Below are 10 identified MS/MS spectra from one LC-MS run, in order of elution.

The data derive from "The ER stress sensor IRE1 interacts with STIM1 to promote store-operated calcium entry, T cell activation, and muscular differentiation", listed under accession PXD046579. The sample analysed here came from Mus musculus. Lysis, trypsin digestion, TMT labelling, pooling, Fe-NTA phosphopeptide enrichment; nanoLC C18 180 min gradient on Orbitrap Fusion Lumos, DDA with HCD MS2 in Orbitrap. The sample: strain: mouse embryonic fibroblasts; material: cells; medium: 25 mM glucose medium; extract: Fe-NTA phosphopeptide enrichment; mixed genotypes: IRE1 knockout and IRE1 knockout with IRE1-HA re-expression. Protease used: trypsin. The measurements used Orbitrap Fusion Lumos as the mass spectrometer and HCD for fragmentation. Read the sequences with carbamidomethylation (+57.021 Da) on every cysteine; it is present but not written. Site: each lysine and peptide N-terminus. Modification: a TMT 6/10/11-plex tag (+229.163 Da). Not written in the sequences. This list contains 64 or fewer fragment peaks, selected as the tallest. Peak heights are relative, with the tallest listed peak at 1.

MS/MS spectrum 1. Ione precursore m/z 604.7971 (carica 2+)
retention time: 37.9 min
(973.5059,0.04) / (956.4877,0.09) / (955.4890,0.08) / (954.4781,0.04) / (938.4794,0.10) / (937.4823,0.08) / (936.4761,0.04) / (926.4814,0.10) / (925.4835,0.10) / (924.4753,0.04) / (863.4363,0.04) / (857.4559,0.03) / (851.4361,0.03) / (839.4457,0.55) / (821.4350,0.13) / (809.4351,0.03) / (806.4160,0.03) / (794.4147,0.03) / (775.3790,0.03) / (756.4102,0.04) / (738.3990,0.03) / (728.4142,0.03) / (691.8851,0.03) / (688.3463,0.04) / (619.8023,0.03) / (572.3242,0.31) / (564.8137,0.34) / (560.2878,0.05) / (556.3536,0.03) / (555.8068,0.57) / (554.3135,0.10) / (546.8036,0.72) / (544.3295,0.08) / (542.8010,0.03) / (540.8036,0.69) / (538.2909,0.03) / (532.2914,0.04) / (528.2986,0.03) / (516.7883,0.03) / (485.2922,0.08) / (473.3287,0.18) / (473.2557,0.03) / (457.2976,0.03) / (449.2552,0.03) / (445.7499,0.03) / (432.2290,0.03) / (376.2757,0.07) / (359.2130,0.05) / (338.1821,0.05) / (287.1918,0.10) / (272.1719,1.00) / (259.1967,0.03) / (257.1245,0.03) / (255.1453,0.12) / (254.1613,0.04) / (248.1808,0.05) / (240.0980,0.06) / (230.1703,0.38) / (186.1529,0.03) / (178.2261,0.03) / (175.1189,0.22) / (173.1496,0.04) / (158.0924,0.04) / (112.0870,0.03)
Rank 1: GPTSPST[Phospho]PR
Confidence: 0.98
Not ruled out: n/a
Calculated monoisotopic mass: 1207.5801 Da
Bonds covered: 6 of 8
Order not shown by the fragments: P2-T3, P5-S6
Fragment assignments:
112.0870 → imm. R-NH3
158.0924 → y1-NH3
175.1189 → y1
230.1703 → whole tag
254.1613 → y2-H2O
255.1453 → y2-NH3
259.1967 → a1
272.1719 → y2
287.1918 → b1
457.2976 → a3
485.2922 → b3
544.3295 → a4
554.3135 → b4-H2O
555.8068 → precursor-H3PO4++
572.3242 → b4
728.4142 → a6
738.3990 → b6-H2O
756.4102 → b6
839.4457 → b7-H3PO4

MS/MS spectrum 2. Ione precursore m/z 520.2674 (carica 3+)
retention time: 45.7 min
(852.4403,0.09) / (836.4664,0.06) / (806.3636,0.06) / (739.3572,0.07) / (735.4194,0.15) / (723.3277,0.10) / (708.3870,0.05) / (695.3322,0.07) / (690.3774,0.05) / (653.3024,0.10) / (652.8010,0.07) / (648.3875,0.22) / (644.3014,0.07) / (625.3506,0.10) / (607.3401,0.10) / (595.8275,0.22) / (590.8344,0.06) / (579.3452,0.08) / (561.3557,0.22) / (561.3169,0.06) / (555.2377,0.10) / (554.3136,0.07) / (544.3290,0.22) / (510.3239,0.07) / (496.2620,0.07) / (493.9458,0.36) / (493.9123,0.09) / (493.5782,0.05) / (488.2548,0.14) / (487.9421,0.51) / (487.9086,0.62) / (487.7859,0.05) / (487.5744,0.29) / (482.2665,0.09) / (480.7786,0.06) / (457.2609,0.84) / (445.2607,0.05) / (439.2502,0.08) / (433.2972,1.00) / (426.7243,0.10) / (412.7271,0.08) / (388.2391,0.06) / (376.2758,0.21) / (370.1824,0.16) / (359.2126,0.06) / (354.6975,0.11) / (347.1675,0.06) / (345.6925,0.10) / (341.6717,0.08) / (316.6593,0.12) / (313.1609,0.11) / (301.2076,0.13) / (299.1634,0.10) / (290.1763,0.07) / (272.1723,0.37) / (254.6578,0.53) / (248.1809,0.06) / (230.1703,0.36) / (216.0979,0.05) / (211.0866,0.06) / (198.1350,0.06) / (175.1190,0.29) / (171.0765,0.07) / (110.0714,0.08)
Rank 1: ASS[Phospho]PATSSQGK
Confidence: 0.98
Not ruled out: n/a
Calculated monoisotopic mass: 1557.7805 Da
Bonds covered: 9 of 10
Order not shown by the fragments: P4-A5
Fragment assignments:
230.1703 → whole tag
301.2076 → b1
376.2758 → y1
388.2391 → b2
433.2972 → y2
457.2609 → b3-H3PO4
544.3290 → y3-NH3
554.3136 → b4-H3PO4
555.2377 → b3
561.3557 → y3
625.3506 → b5-H3PO4
648.3875 → y4
695.3322 → a5
723.3277 → b5
735.4194 → y5
806.3636 → b6-H2O
836.4664 → y6

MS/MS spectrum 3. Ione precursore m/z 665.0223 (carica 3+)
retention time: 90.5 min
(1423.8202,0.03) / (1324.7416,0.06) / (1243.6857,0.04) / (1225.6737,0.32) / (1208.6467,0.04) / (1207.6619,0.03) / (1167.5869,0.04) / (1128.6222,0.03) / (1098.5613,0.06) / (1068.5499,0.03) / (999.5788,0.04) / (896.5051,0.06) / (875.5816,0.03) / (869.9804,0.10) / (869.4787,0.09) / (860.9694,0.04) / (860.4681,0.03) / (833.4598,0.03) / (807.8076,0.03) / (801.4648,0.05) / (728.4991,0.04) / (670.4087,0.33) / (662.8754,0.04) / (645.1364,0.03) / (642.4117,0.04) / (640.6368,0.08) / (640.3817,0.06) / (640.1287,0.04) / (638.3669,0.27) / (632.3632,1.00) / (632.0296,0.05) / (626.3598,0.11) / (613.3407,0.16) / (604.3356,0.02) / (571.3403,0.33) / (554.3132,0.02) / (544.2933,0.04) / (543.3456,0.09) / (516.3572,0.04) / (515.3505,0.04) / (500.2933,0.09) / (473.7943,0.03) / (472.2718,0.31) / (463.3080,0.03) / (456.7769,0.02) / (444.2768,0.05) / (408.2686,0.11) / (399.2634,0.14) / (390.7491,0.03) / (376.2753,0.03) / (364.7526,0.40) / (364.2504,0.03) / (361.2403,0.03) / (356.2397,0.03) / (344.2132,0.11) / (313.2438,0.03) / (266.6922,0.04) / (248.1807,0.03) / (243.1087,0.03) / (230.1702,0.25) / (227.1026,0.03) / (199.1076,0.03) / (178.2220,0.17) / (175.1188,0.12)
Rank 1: NQVVPESDS[Phospho]PVKR
Confidence: 0.99
Not ruled out: n/a
Calculated monoisotopic mass: 1992.0447 Da
Bonds covered: 9 of 12
Order not shown by the fragments: P5-E6, S7-D8, P10-V11
Fragment assignments:
175.1188 → y1
199.1076 → int PE-CO
227.1026 → int PE
230.1702 → whole tag
266.6922 → y2++
344.2132 → b1
356.2397 → y4-NH3++
364.7526 → y4++
399.2634 → y5-H3PO4++
444.2768 → a2
456.7769 → y6-H3PO4++
472.2718 → b2
500.2933 → y7-H3PO4++
515.3505 → y2-NH3
543.3456 → a3
554.3132 → b3-NH3
571.3403 → b3
613.3407 → y9-H3PO4++
632.3632 → precursor-H3PO4+++
642.4117 → a4
662.8754 → y10-H3PO4++
670.4087 → b4
728.4991 → y4
896.5051 → b6
999.5788 → y7-H3PO4
1098.5613 → b8
1128.6222 → y8-H3PO4
1167.5869 → b9-H3PO4
1225.6737 → y9-H3PO4
1324.7416 → y10-H3PO4
1423.8202 → y11-H3PO4

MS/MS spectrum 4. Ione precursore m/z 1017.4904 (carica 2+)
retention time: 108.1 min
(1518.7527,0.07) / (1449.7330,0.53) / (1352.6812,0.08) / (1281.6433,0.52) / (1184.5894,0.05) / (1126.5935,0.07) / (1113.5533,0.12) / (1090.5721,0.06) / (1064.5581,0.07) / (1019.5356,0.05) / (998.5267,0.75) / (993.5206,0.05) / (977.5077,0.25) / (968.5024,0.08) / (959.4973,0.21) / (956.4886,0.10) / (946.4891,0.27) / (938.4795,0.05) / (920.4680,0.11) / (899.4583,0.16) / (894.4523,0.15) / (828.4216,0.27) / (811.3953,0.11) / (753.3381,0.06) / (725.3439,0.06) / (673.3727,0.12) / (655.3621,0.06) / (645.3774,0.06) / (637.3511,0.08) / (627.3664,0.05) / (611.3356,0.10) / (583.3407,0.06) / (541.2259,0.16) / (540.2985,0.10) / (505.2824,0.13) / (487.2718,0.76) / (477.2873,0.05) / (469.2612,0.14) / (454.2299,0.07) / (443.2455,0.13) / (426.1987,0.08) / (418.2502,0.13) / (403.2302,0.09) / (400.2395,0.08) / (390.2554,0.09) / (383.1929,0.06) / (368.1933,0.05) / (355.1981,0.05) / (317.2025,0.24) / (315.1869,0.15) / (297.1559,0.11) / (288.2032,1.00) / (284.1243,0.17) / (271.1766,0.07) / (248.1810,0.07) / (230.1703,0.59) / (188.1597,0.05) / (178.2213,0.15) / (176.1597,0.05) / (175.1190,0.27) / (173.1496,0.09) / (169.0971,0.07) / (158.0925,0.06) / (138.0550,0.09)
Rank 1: STS[Phospho]PAPADVAPAQEDLR
Confidence: 0.99
Not ruled out: n/a
Calculated monoisotopic mass: 2032.9670 Da
Bonds covered: 13 of 16
Order not shown by the fragments: P11-E14
Fragment assignments:
158.0925 → y1-NH3
169.0971 → int PA
175.1190 → y1
230.1703 → whole tag
271.1766 → y2-NH3
284.1243 → int PAD
288.2032 → y2
297.1559 → int PAQ
317.2025 → b1
368.1933 → int APAQ
383.1929 → int PADV
390.2554 → a2
400.2395 → b2-H2O
403.2302 → y3
418.2502 → b2
426.1987 → int PAQE
454.2299 → int PADVA
487.2718 → b3-H3PO4
541.2259 → int PAQED
655.3621 → b5-H3PO4
725.3439 → a5
753.3381 → b5
811.3953 → y7-NH3
828.4216 → y7
899.4583 → y8
938.4795 → b8-H3PO4
968.5024 → precursor-H3PO4++
998.5267 → y9
1113.5533 → y10
1184.5894 → y11
1281.6433 → y12
1352.6812 → y13
1449.7330 → y14
1518.7527 → y15-H3PO4

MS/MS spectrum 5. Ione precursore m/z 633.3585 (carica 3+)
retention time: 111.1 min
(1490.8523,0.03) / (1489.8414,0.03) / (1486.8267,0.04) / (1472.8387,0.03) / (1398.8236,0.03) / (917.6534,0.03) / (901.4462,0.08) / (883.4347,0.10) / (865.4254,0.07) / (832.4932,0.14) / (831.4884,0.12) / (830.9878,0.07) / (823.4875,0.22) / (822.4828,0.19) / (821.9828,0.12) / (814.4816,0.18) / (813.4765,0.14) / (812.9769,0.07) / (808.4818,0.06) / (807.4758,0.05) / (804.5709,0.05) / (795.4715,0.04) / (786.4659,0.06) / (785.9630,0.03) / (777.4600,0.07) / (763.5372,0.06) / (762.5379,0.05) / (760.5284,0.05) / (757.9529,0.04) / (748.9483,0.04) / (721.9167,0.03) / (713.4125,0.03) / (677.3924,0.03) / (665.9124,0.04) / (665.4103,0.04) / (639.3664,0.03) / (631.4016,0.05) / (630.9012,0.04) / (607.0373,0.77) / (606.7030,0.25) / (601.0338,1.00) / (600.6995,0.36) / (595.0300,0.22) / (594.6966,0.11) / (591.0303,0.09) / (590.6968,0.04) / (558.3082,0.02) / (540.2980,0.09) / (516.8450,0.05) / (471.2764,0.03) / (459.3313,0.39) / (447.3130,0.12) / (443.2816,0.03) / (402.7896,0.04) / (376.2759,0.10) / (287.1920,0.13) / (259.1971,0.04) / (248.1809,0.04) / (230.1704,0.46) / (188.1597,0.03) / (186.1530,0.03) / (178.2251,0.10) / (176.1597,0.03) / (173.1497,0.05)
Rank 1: GPSS[Phospho]VEDIKAK
Confidence: 0.99
Not ruled out: n/a
Calculated monoisotopic mass: 1897.0530 Da
Bonds covered: 8 of 10
Order not shown by the fragments: P2-S3, V5-E6
Fragment assignments:
230.1704 → whole tag
259.1971 → a1
287.1920 → b1
376.2759 → y1
402.7896 → y3++
443.2816 → a3
447.3130 → y2
459.3313 → y4++
471.2764 → b3
516.8450 → y5++
540.2980 → b4-H3PO4
600.6995 → precursor-H3PO4+++
630.9012 → y7++
631.4016 → y7++ isotope
639.3664 → b5-H3PO4
665.4103 → y8-H3PO4++
665.9124 → y8-H3PO4++ isotope
677.3924 → b9-H3PO4++
804.5709 → y3
883.4347 → b7-H3PO4
917.6534 → y4

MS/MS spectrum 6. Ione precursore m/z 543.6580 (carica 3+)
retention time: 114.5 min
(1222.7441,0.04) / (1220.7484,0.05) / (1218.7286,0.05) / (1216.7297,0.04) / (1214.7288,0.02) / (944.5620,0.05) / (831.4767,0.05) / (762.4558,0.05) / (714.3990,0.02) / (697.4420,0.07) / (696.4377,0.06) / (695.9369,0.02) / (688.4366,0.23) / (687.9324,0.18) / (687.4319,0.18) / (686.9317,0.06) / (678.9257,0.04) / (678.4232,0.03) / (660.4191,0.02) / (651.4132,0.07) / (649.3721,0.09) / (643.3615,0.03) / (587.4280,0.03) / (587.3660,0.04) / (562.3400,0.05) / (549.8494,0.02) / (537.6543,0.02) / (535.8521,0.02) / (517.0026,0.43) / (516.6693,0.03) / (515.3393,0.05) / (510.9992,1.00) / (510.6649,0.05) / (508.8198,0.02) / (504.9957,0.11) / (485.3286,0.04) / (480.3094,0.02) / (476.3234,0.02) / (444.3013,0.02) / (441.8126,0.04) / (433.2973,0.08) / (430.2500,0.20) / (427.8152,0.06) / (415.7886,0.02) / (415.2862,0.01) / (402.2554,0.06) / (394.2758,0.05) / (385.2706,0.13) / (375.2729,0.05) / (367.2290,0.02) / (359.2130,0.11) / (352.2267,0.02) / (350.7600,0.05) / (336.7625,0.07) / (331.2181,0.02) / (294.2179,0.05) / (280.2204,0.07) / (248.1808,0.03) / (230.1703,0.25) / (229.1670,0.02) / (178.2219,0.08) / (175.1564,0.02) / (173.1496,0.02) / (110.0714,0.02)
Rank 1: KLS[Phospho]LSEGK
Confidence: 0.98
Not ruled out: n/a
Calculated monoisotopic mass: 1627.9519 Da
Bonds covered: 6 of 7
Order not shown by the fragments: G7-K8
Fragment assignments:
230.1703 → whole tag
294.2179 → b1++
350.7600 → b2++
385.2706 → b3-H3PO4++
415.2862 → y2-H2O
433.2973 → y2
441.8126 → b4-H3PO4++
485.3286 → b5-H3PO4++
510.9992 → precursor-H3PO4+++
537.6543 → precursor-H2O+++
549.8494 → b6-H3PO4++
562.3400 → y3
587.4280 → b1
649.3721 → y4
762.4558 → y5
831.4767 → y6-H3PO4
944.5620 → y7-H3PO4

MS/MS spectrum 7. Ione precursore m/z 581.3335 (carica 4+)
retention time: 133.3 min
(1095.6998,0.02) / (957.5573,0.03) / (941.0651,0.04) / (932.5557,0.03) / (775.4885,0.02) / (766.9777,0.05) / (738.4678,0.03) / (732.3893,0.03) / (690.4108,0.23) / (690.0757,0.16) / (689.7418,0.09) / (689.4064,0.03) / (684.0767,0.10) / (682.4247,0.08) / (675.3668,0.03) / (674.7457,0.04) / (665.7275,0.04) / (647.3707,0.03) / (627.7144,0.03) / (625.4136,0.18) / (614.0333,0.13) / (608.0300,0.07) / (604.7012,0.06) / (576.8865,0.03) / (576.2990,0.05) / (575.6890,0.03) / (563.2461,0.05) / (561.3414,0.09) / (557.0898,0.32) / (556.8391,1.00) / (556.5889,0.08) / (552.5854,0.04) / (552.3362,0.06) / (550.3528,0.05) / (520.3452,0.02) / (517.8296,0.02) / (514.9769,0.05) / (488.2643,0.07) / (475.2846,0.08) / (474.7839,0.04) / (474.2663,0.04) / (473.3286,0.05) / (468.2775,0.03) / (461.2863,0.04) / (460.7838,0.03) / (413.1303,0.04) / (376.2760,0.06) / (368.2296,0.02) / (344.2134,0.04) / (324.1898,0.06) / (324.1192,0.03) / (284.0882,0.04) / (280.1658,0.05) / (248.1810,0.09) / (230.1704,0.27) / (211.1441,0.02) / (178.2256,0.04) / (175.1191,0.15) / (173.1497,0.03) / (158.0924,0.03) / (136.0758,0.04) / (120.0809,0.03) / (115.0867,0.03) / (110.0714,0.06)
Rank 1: NYS[Phospho]VGSRPLKPLSPLR
Confidence: 0.98
Not ruled out: n/a
Calculated monoisotopic mass: 2321.3026 Da
Bonds covered: 8 of 15
Order not shown by the fragments: Y2-S3, G5-R7, P11-L15
Fragment assignments:
136.0758 → imm. Y
158.0924 → y1-NH3
175.1191 → y1
230.1704 → whole tag
344.2134 → b1
368.2296 → y3-NH3
488.2643 → b7-H3PO4++
520.3452 → y7++
550.3528 → y13+++
556.8391 → precursor-H3PO4++++
557.0898 → precursor-H3PO4++++ isotope
576.2990 → b3-H3PO4
576.8865 → y8++
625.4136 → y9++
675.3668 → b4-H3PO4
682.4247 → y6
732.3893 → b5-H3PO4
738.4678 → y11-NH3++
766.9777 → y12-NH3++
775.4885 → y12++
941.0651 → y15-H3PO4++

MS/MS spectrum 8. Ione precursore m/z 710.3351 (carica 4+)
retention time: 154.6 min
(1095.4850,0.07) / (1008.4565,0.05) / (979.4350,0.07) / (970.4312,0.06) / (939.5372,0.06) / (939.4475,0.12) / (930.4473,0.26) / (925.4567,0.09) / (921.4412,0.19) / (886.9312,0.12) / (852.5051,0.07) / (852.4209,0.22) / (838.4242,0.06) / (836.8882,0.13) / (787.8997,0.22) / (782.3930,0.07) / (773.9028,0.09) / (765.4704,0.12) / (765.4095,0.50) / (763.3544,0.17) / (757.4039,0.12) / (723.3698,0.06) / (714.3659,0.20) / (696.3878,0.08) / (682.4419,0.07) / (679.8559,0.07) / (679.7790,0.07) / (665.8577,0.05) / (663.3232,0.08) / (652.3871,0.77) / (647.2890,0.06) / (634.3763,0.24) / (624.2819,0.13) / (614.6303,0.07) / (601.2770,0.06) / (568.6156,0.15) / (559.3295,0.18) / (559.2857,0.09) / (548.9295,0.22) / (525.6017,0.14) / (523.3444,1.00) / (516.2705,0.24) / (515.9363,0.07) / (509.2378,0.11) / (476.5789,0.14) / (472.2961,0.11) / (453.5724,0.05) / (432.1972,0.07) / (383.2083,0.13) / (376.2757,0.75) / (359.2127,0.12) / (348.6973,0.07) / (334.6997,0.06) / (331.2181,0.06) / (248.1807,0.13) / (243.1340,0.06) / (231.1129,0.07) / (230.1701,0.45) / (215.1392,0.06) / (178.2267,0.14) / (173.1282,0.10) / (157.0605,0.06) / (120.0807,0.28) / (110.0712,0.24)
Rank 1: ELSHS[Phospho]PPRENS[Phospho]FESSLEFK
Confidence: 0.98
Not ruled out: n/a
Calculated monoisotopic mass: 2837.3080 Da
Bonds covered: 11 of 18
Order not shown by the fragments: P6-E13
Fragment assignments:
110.0712 → imm. H
120.0807 → imm. F
215.1392 → int LE-CO
230.1701 → whole tag
243.1340 → int LE
331.2181 → a1
348.6973 → b4++
359.2127 → b1
376.2757 → y1
383.2083 → b5-H3PO4++
432.1972 → b5++
472.2961 → b2
523.3444 → y2
559.3295 → b3
634.3763 → y3-H2O
652.3871 → y3
679.8559 → b10-H3PO4++
696.3878 → b4
763.3544 → b11-H3PO4++
765.4095 → b5-H3PO4
765.4704 → y4
836.8882 → b12-H3PO4++
852.5051 → y5
939.5372 → y6

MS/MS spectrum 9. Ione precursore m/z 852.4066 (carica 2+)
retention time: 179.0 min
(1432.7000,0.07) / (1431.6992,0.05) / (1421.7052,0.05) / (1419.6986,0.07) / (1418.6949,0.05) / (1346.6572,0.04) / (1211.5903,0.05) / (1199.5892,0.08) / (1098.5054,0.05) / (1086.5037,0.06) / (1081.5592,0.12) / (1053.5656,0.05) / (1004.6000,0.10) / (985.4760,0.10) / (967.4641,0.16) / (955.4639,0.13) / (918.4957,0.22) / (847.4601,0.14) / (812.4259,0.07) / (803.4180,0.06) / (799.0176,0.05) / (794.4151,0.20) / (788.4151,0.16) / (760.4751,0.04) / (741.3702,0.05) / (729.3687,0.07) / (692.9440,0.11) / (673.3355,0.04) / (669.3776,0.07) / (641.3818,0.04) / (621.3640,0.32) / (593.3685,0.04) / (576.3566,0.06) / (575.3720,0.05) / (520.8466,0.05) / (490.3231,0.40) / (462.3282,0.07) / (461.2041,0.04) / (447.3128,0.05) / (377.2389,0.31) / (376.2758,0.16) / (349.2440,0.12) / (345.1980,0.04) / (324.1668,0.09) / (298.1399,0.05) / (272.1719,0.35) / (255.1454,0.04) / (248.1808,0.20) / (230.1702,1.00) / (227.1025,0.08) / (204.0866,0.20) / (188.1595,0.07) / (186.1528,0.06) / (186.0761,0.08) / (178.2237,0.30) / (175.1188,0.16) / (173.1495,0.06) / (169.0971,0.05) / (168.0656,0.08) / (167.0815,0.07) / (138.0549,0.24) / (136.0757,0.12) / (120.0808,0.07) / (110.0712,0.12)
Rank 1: FLMPEAYPSS[Phospho]PR
Confidence: 0.90
Not ruled out: FLMPEAYPS[Phospho]SPR (0.10)
The fragments leave the site open.
Calculated monoisotopic mass: 1702.7993 Da
Bonds covered: 8 of 11
Order not shown by the fragments: P4-E5, P8-S10
Fragment assignments, assuming the first:
120.0808 → imm. F
136.0757 → imm. Y
175.1188 → y1
230.1702 → whole tag
255.1454 → y2-NH3
272.1719 → y2
298.1399 → int PEA
349.2440 → a1
377.2389 → b1
461.2041 → int PEAY
462.3282 → a2
490.3231 → b2
593.3685 → a3
621.3640 → b3
803.4180 → precursor-H3PO4++
847.4601 → b5
918.4957 → b6
985.4760 → y9-H3PO4
1053.5656 → a7
1081.5592 → b7

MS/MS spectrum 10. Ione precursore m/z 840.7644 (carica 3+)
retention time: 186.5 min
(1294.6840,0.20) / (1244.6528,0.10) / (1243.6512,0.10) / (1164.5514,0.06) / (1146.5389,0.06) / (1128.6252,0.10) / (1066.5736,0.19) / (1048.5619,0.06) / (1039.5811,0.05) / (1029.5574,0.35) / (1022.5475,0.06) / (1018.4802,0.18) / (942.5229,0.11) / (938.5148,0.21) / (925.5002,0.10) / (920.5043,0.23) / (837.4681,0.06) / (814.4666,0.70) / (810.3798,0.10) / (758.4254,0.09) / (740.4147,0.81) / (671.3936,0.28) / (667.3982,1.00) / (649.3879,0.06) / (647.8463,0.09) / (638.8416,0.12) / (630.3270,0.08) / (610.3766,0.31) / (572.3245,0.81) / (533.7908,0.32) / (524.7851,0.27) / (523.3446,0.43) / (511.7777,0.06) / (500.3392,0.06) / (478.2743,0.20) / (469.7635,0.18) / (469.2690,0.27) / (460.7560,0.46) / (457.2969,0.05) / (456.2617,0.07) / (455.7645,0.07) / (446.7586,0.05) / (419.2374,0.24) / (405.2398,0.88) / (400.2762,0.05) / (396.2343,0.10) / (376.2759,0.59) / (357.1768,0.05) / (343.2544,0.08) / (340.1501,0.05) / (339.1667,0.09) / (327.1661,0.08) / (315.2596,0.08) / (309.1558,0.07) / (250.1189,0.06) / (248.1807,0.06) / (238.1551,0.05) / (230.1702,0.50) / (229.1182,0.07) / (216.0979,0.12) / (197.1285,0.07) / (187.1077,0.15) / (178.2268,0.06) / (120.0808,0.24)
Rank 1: LGGDVS[Phospho]PTQIDVSQFGSFK
Confidence: 0.98
Not ruled out: n/a
Calculated monoisotopic mass: 2519.2715 Da
Bonds covered: 15 of 18
Order not shown by the fragments: S6-Q9
Fragment assignments:
120.0808 → imm. F
187.1077 → int VS
216.0979 → int SQ
229.1182 → int ID
230.1702 → whole tag
309.1558 → int PTQ-H2O
315.2596 → a1
327.1661 → int PTQ
343.2544 → b1
357.1768 → int QID
376.2759 → y1
400.2762 → b2
457.2969 → b3
523.3446 → y2
572.3245 → b4
610.3766 → y3
649.3879 → y4-H2O
667.3982 → y4
671.3936 → b5
740.4147 → b6-H3PO4
814.4666 → y5
837.4681 → b7-H3PO4
925.5002 → y6-NH3
938.5148 → b8-H3PO4
942.5229 → y6
1018.4802 → b8-H2O
1029.5574 → y7
1066.5736 → b9-H3PO4
1128.6252 → y8
1146.5389 → b9-H2O
1164.5514 → b9
1243.6512 → y9
1244.6528 → y9 isotope
1294.6840 → b11-H3PO4